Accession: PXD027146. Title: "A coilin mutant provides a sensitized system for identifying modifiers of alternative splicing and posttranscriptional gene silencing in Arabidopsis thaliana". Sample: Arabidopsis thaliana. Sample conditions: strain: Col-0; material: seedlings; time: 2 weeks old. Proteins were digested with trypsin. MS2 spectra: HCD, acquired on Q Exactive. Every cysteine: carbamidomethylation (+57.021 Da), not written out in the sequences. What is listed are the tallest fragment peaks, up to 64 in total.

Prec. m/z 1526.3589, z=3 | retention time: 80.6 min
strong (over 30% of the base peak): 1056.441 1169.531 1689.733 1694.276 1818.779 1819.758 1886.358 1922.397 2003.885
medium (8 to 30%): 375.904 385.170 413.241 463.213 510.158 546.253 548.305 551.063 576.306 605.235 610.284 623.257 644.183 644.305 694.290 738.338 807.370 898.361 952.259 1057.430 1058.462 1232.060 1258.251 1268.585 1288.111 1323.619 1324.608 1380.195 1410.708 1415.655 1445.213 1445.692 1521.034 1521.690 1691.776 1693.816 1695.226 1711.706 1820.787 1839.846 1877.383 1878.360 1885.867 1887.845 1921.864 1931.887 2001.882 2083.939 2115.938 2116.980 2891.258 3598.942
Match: GIELYCAPTADGSKEWQSSMLHIAIEGGCFVLSACQFCQR
Match probability: 0.90
Close rivals: none close
Formula: C197H302N54O62S5; Calculated mass: 4576.0742 Da; Mass error: -4.2 ppm; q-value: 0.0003
Assignments:
m/z 385.170: internal-PTAD
m/z 413.241: b4+
m/z 463.213: y3+
m/z 548.305: a5+
m/z 576.306: b5+
m/z 610.284: y4+
m/z 738.338: y5+
m/z 807.370: b7+
m/z 898.361: y6+
m/z 1056.441: y8+
m/z 1169.531: y9+
m/z 1268.585: y10+
m/z 1288.111: b23++
m/z 1323.619: b24++
m/z 1415.655: y11+
m/z 1445.692: b14-H2O+
m/z 1689.733: y14+
m/z 1818.779: y15+
m/z 1877.383: y33-NH3++
m/z 1885.867: y33++
m/z 1931.887: y16+
m/z 2115.938: y18+